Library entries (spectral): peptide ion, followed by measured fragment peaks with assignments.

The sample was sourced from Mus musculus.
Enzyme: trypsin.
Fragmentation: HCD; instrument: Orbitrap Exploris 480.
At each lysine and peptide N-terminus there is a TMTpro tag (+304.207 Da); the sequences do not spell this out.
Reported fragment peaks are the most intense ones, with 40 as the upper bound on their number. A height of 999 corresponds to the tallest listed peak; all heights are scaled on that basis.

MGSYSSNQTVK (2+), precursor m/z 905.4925
175.120 117
179.171 106
232.179 154
233.182 300
272.173 95
305.216 325 whole tag
388.291 193
408.263 164 a_1
436.258 363 b_1
451.323 779 y_1
493.281 90 b_2
550.393 368 y_2
580.312 304 b_3
651.442 231 y_3
715.383 172 a_4
743.377 229 b_4
762.474 91 y_4-NH3
779.501 129 y_4
830.411 208 b_5
893.547 147 y_5
896.987 136 precursor-NH3^2+
899.431 127 b_6-H2O
917.442 111 b_6
980.575 113 y_6
1031.487 332 b_7
1067.609 188 y_7
1159.546 281 b_8
1199.541 93
1233.612 93
1260.594 286 b_9
1341.649 106 b_10-H2O
1359.667 217 b_10
1374.731 171 y_10
1578.808 88
1630.838 124
1631.832 249
1647.847 178
1648.843 526
1649.847 999
1683.083 103
Certainty: near certain, 99%

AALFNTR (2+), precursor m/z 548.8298
120.082 359 Imm-F
136.077 151
158.093 154 y_1-NH3
175.120 495 y_1
230.172 141
233.182 89
259.142 138 y_2-NH3
276.169 94 y_2
305.216 168 whole tag
356.159 72
373.185 147 y_3-NH3
376.254 176 b_1
388.291 69
390.306 85
418.301 182
436.258 93
447.292 263 b_2
451.323 171
520.254 76 y_4-NH3
537.281 99 y_4
560.377 370 b_3
650.366 78 y_5
651.836 91
707.444 157 b_4
721.402 113 y_6
742.476 114
821.489 77 b_5
867.488 139
919.489 170
923.506 84
924.505 194
934.517 163
935.514 711
936.514 894
939.525 716
940.527 727
941.531 999
967.517 69
968.524 79
969.525 85
Certainty: near certain, 99%